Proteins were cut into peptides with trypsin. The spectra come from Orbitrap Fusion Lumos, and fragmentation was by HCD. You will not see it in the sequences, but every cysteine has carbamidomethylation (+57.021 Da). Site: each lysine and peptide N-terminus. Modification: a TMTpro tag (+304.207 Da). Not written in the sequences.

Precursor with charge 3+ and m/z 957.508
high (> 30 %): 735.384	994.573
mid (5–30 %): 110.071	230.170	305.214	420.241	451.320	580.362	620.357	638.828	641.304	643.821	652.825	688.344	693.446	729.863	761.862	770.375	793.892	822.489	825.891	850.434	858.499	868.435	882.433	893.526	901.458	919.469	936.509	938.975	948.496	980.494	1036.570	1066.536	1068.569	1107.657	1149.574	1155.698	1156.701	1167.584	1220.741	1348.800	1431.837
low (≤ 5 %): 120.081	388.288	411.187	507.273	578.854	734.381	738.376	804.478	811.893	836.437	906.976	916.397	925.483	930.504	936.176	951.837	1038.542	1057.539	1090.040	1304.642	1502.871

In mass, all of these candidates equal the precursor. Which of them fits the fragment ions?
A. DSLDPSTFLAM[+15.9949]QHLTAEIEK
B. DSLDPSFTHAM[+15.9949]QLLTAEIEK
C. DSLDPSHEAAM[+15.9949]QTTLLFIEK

DSLDPSFTHAM[+15.9949]QLLTAEIEK, candidate B. For the b and y ions, the match counts are 16 for A, 24 for B and 9 for C.

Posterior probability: 99%
What each peak is:
451.320	y1
580.362	y2
693.446	y3
822.489	y4
893.526	y5
994.573	y6
1107.657	y7
1220.741	y8
1348.800	y9
1068.569	y16++
420.241	b1
507.273	b2
620.357	b3
735.384	b4
919.469	b6
1066.536	b7
1167.584	b8
1304.642	b9
652.825	b9++
688.344	b10++
761.862	b11++
825.891	b12++
882.433	b13++
938.975	b14++
804.478	y4-H2O
1431.837	y10-CH4SO
1502.871	y11-CH4SO
1036.570	y16-CH4SO++
901.458	b6-H2O
1149.574	b8-H2O
643.821	b9-H2O++
980.494	b15-H2O++
1038.542	a7
936.176	precursor-CH4SO+++
951.837	precursor-NH3+++
641.304	int PSFTHA
110.071	imm(H)
120.081	imm(F)
305.214	whole tag
936.509	precursor-CH4SO+++ 13C